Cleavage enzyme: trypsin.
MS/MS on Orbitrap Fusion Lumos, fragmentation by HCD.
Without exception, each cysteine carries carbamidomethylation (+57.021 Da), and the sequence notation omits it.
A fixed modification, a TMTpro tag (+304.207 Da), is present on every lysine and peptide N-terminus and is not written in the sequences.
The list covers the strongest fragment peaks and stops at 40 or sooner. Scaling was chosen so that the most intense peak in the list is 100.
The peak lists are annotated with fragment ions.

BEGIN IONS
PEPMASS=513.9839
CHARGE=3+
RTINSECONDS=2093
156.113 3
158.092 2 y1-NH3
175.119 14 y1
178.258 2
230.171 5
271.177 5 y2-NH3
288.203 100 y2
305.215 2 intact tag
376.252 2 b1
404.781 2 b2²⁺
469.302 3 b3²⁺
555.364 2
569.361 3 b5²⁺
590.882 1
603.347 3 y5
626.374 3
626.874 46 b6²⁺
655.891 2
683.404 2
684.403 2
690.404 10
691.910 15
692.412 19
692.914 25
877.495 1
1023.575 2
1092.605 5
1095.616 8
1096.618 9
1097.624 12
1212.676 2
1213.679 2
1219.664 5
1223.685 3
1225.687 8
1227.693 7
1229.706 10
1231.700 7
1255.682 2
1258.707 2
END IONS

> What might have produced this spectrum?
AKESLDLR
Conf.: 99%

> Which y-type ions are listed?
y1, y2 and y5.

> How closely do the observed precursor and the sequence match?
The calculated m/z comes out at 513.9832, for an error of +1.4 ppm.

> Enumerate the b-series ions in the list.
b1, b2, b3, b5 and b6.